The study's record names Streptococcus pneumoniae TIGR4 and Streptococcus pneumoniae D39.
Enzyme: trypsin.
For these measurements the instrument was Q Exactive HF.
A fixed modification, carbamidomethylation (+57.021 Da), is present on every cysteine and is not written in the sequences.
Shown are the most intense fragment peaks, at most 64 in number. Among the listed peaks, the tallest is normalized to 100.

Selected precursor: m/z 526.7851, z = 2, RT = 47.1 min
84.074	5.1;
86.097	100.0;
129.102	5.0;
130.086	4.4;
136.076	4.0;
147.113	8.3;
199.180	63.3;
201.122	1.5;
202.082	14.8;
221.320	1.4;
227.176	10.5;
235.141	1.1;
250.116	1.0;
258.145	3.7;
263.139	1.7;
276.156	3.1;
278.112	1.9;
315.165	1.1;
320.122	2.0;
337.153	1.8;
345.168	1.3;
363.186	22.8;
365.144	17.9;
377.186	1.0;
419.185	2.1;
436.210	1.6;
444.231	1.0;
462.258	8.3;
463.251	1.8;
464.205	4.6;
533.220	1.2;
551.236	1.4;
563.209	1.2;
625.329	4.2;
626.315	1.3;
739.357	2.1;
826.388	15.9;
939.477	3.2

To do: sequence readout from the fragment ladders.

Taking the precursor at m/z 526.7851 with its charge of 2+, we get a neutral mass of 1051.556 Da.

y-ion ladder, read starting at the C-terminus, from H2O plus a proton (19.018):
y1 147.113: +128.095 = K
y2 276.156: +129.043 = E
y3 363.186: +87.030 = S
y4 462.258: +99.072 = V
y5 625.329: +163.071 = Y
y6 739.357: +114.028 = N
y7 826.388: +87.031 = S
y8 939.477: +113.089 = L/I
The gap from the last y ion to the whole peptide (MH+) is 113.09, which corresponds to L/I

The peptide that matches is IISNYVSEK, with a calculated mass of 1051.555 Da. The masses do not tell L from I, so that choice is not read from the ladders.

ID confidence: 99%
Marked peaks:
mz,ion
86.097,imm. L/I
199.180,a2
363.186,y3
365.144,int. SNY
826.388,y7
202.082,int. SN
227.176,b2
462.258,y4
147.113,y1
129.102,y1-H2O
130.086,y1-NH3
625.329,y5
136.076,imm. Y
258.145,y2-H2O
939.477,y8
276.156,y2
739.357,y6
278.112,int. NY
263.139,int. YV
201.122,int. IS
315.165,int. ISN
250.116,int. NY-CO